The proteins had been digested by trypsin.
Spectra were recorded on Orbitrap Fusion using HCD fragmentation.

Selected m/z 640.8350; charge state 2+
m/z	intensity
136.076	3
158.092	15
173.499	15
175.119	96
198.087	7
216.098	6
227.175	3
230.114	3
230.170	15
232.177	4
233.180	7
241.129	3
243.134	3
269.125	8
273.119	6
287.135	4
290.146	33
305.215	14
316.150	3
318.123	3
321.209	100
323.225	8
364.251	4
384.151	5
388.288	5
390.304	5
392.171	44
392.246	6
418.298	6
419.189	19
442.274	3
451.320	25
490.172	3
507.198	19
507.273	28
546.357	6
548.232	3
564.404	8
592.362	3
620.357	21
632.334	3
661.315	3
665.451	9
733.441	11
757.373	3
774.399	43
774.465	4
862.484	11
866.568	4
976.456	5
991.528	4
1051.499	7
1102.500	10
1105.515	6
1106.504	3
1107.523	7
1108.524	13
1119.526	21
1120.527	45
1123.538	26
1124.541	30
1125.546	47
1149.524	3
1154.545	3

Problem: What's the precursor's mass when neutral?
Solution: 1279.655 Da, obtained as 2 × (m/z − 1.00728).

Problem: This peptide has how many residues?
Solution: It contains 8 residues.

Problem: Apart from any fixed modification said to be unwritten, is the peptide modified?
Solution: Yes, this peptide has a TMTpro tag on the N-terminus.

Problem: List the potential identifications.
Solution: (tmtpro)-SDLLEEDR
Confidence: firm
Close rivals: none

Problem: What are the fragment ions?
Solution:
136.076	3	none
158.092	15	y1-NH3
173.499	15	none
175.119	96	y1
198.087	7	none
216.098	6	none
227.175	3	none
230.114	3	none
230.170	15	none
232.177	4	none
233.180	7	none
241.129	3	none
243.134	3	none
269.125	8	none
273.119	6	y2-NH3
287.135	4	none
290.146	33	y2
305.215	14	whole tag
316.150	3	none
318.123	3	none
321.209	100	none
323.225	8	none
364.251	4	a1
384.151	5	none
388.288	5	none
390.304	5	none
392.171	44	none
392.246	6	b1
418.298	6	none
419.189	19	y3
442.274	3	none
451.320	25	none
490.172	3	none
507.198	19	none
507.273	28	b2
546.357	6	none
548.232	3	y4
564.404	8	none
592.362	3	a3
620.357	21	b3
632.334	3	none
661.315	3	y5
665.451	9	none
733.441	11	b4
757.373	3	y6-NH3
774.399	43	y6
774.465	4	none
862.484	11	b5
866.568	4	none
976.456	5	none
991.528	4	b6
1051.499	7	none
1102.500	10	none
1105.515	6	none
1106.504	3	none
1107.523	7	none
1108.524	13	none
1119.526	21	none
1120.527	45	none
1123.538	26	none
1124.541	30	none
1125.546	47	none
1149.524	3	none
1154.545	3	none

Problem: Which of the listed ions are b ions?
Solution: b1, b2, b3, b4, b5 and b6.

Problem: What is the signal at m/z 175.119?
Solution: Peak m/z 175.119 -> y1: the last residue (R), charge 1+.

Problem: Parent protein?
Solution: RAB24, member RAS oncogene family (Rab24, A0A096MKB0), residues 122 to 129.